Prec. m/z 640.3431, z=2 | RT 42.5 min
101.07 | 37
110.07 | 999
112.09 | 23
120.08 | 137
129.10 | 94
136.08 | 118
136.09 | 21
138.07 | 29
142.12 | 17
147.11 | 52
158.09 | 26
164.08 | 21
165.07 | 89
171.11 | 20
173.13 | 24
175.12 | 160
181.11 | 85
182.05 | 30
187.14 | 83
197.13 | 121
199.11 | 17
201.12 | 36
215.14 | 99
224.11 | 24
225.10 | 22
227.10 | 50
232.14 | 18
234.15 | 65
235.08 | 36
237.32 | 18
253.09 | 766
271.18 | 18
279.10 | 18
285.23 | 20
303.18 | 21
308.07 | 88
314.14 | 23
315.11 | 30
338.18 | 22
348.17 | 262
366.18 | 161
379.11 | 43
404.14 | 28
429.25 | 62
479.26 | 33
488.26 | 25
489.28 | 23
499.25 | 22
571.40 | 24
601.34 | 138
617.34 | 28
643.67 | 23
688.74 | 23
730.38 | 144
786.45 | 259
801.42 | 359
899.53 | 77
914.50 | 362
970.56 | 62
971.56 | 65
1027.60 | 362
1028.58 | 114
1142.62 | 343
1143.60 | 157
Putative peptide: HDILAELNAAGR (prob. 99%)
PTMs: none; Error: +2.8 ppm; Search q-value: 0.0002; Source protein: Flagellar assembly factor FliW (fliW, S6A4R8)
Ions assigned: 110.07: imm H, 253.09: b2+, 914.50: y9+, 1027.60: y10+, 801.42: y8+, 1142.62: y11+, 348.17: b3-H2O+, 366.18: b3+, 175.12: y1+, 730.38: y7+, 601.34: y6+, 235.08: b2-H2O+, 479.26: b4+, 158.09: y1-NH3+, 488.26: y5+, 314.14: int NAAG, 112.09: imm R-NH3, 225.10: a2+, 338.18: a3+, 303.18: y3+, 232.14: y2+

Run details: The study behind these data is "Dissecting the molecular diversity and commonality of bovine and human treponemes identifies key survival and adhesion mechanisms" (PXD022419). enzyme=trypsin. Data acquired on Q Exactive.